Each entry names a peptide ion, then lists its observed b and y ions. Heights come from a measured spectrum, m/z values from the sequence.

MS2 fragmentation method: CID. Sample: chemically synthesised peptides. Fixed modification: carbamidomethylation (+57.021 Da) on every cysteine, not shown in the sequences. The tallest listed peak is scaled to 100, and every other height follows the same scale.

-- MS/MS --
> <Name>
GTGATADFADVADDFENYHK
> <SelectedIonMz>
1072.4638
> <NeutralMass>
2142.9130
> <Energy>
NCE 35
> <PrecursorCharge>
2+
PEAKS
[388.183,2.0][b(5)] [447.235,4.0][y(3)] [459.220,2.0][b(6)] [561.278,16.0][y(4)]
[574.247,9.0][b(7)] [619.278,3.0][y(10)²⁺] [676.791,3.0][y(11)²⁺] [690.321,12.0][y(5)]
[712.310,3.0][y(12)²⁺] [721.315,9.0][b(8)] [785.844,4.0][y(13)²⁺] [792.352,10.0][b(9)]
[837.389,49.0][y(6)] [843.358,6.0][y(14)²⁺] [878.876,16.0][y(15)²⁺] [907.379,22.0][b(10)]
[929.400,21.0][y(16)²⁺] [952.416,51.0][y(7)] [964.919,6.0][y(17)²⁺] [993.429,28.0][y(18)²⁺]
[999.411,14.0][b(19)²⁺] [1006.448,21.0][b(11)] [1043.953,6.0][y(19)²⁺] [1077.485,2.0][b(12)]
[1138.480,100.0][y(9)] [1192.512,21.0][b(13)] [1237.548,62.0][y(10)] [1307.539,19.0][b(14)]
[1352.575,58.0][y(11)] [1423.612,53.0][y(12)] [1454.607,5.0][b(15)] [1570.681,39.0][y(13)]
[1583.650,5.0][b(16)] [1685.708,22.0][y(14)] [1697.693,3.0][b(17)] [1756.745,10.0][y(15)]
[1857.793,2.0][y(16)] [1860.756,3.0][b(18)] [1997.815,2.0][b(19)]

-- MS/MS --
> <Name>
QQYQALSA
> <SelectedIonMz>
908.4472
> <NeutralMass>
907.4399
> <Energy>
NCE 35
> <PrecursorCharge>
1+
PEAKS
[420.188,3.8][b(3)] [489.267,5.1][y(5)] [548.246,6.4][b(4)] [619.283,17.9][b(5)]
[652.330,12.8][y(6)] [732.367,100.0][b(6)] [780.389,2.6][y(7)] [819.400,62.8][b(7)]

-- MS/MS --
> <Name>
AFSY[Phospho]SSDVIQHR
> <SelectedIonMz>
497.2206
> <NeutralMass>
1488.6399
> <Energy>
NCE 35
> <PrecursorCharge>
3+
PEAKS
[219.113,7.0][b(2)] [277.164,4.0][y(4)²⁺] [312.178,1.0][y(2)] [326.698,5.0][y(5)²⁺]
[384.212,2.0][y(6)²⁺] [440.236,5.0][y(3)] [471.244,3.0][y(8)²⁺] [553.320,2.0][y(4)]
[592.758,5.0][y(9)²⁺] [636.207,100.0][b(5)] [652.389,2.0][y(5)] [709.809,5.0][y(11)²⁺]
[767.416,1.0][y(6)] [838.266,1.0][b(7)]

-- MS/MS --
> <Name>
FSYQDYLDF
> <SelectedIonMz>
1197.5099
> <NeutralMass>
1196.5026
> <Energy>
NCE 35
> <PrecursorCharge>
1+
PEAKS
[398.171,1.0][b(3)] [526.230,7.0][b(4)] [641.257,14.0][b(5)] [672.288,2.0][y(5)]
[800.346,4.0][y(6)] [804.320,29.0][b(6)] [917.404,57.0][b(7)] [963.409,8.0][y(7)]
[1032.431,100.0][b(8)] [1050.442,2.0][y(8)]

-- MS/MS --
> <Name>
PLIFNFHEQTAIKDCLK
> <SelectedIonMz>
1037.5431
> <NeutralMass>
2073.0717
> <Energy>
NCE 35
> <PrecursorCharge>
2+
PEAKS
[324.228,2.7][b(3)] [420.228,29.7][y(3)] [471.297,5.4][b(4)] [535.254,37.8][y(4)]
[538.792,5.4][y(9)²⁺] [585.340,13.5][b(5)] [603.313,5.4][y(10)²⁺] [614.311,5.4][b(10)²⁺]
[649.830,2.7][b(11)²⁺] [663.349,72.9][y(5)] [671.843,10.8][y(11)²⁺] [706.372,10.8][b(12)²⁺]
[732.408,21.6][b(6)] [745.377,10.8][y(12)²⁺] [770.420,10.8][b(13)²⁺] [776.433,40.6][y(6)]
[802.398,27.0][y(13)²⁺] [827.933,27.0][b(14)²⁺] [847.471,35.1][y(7)] [869.467,29.7][b(7)]
[875.933,100.0][y(14)²⁺] [907.948,43.2][b(15)²⁺] [932.475,56.7][y(15)²⁺] [948.518,37.8][y(8)]
[964.490,48.7][b(16)²⁺] [989.017,8.1][y(16)²⁺] [998.509,54.1][b(8)] [1076.577,27.0][y(9)]
[1126.568,24.3][b(9)] [1205.620,54.1][y(10)] [1227.616,18.9][b(10)] [1298.653,45.9][b(11)]
[1342.678,72.9][y(11)] [1411.737,83.8][b(12)] [1489.747,35.1][y(12)] [1539.832,32.4][b(13)]
[1603.790,16.2][y(13)] [1654.859,37.8][b(14)] [1750.858,10.8][y(14)]